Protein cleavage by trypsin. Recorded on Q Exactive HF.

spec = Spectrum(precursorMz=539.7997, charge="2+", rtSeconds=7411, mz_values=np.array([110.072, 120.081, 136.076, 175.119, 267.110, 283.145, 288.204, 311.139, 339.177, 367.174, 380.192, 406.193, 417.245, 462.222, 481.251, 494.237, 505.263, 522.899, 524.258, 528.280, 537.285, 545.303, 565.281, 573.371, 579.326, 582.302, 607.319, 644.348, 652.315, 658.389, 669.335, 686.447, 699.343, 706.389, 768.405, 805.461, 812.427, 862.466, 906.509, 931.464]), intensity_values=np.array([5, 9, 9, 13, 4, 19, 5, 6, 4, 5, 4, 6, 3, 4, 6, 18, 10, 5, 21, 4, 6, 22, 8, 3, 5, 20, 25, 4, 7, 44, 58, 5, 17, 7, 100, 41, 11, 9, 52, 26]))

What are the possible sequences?
TATFLQELR 99%

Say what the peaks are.
175.119,y1
288.204,y2
417.245,y3
545.303,y4
658.389,y5
805.461,y6
906.509,y7
528.280,y4-NH3
644.348,b6-H2O
120.081,Imm-F

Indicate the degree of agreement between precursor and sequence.
That is an error of +2.8 ppm, since the calculated m/z is 539.7982.